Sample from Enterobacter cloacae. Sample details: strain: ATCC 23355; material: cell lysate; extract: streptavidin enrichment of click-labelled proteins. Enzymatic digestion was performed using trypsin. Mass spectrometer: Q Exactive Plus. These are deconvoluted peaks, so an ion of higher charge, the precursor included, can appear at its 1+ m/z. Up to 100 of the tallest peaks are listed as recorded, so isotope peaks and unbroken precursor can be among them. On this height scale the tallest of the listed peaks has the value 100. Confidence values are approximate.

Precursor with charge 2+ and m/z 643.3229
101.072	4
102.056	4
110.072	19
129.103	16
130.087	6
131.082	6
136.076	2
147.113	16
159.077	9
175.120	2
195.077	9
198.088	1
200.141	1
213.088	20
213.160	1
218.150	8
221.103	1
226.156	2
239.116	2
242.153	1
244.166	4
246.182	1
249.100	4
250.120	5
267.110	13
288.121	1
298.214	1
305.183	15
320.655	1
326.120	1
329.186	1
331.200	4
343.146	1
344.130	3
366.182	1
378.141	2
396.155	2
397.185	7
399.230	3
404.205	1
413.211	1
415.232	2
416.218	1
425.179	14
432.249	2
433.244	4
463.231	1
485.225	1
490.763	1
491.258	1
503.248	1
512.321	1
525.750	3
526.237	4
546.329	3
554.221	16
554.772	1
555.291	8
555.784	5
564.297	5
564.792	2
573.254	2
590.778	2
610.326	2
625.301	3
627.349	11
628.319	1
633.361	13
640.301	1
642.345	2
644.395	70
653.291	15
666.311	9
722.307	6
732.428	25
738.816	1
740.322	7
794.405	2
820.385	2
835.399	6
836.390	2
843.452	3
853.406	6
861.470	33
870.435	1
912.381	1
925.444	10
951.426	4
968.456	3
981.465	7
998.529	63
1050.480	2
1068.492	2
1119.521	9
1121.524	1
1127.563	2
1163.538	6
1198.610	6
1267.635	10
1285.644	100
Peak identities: 147.113: y1 +K; 218.150: y2 +A; 305.183: y3 +S; 433.244: y4 +Q; 546.329: y5 +L; 633.361: y6 +S; 732.428: y7 +V; 861.470: y8 +E; 998.529: y9 +H; 1127.563: y10 +E; 564.297: y10++; 1198.610: y11 +A; 159.077: b2 +SA; 288.121: b3 +E; 425.179: b4 +H; 554.221: b5 +E; 653.291: b6 +V; 740.322: b7 +S; 853.406: b8 +L; 981.465: b9 +Q; 1068.492: b10 +S; 129.103: y1-H2O; 130.087: y1-NH3; 200.141: y2-H2O; 415.232: y4-H2O; 416.218: y4-NH3; 843.452: y8-H2O; 490.763: y9-H2O++; 491.258: y9-NH3++; 555.291: y10-H2O++; 555.784: y10-NH3++; 722.307: b7-H2O; 835.399: b8-H2O; 1050.480: b10-H2O; 525.750: b10-H2O++; 526.237: b10-NH3++; 1121.524: b11-H2O; 131.082: a2; 397.185: a4; 1285.644: p; 239.116: int EH-CO; 242.153: int LQ; 249.100: int EH-H2O; 267.110: int EH; 329.186: int SLQ; 378.141: int EHE-H2O; 396.155: int EHE; 101.072: Q immonium; 102.056: E immonium; 110.072: H immonium
Best hit: SAEHEVSLQSAK
Posterior probability: 0.99
Share of listed intensity explained: 68%; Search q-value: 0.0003; Precursor neutral mass: 1284.631 Da